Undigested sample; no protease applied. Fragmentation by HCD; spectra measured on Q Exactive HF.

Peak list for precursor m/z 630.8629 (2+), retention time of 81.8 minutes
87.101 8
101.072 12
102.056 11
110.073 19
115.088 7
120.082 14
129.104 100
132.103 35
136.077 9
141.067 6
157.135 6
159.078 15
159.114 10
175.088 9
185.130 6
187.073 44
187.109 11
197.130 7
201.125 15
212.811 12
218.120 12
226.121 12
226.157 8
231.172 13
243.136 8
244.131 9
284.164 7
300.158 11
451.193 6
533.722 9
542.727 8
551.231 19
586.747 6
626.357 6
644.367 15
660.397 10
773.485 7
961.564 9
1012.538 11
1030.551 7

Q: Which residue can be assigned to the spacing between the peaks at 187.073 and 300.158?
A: For a gap of 113.085, the match is leucine or isoleucine (L/I), with residue mass 113.084.

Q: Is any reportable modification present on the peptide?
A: No, none.

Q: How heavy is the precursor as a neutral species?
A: The calculation (m/z − 1.00728) × 2 returns 1259.711 Da.

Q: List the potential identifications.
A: GEISTIDKVSVL
How sure: 99%

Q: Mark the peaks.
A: E immonium = 102.056 | y1 = 132.103 | a2 = 159.078 | b2 = 187.073 | y2 = 231.172 | b3 = 300.158 | y6 = 660.397 | y7 = 773.485 | y9 = 961.564 | b10-H2O = 1012.538 | b10 = 1030.551

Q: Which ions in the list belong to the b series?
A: b2, b3 and b10.

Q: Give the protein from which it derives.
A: Prolyl 4-hydroxylase subunit alpha-1 (P4HA1, P13674), residues 197 to 208.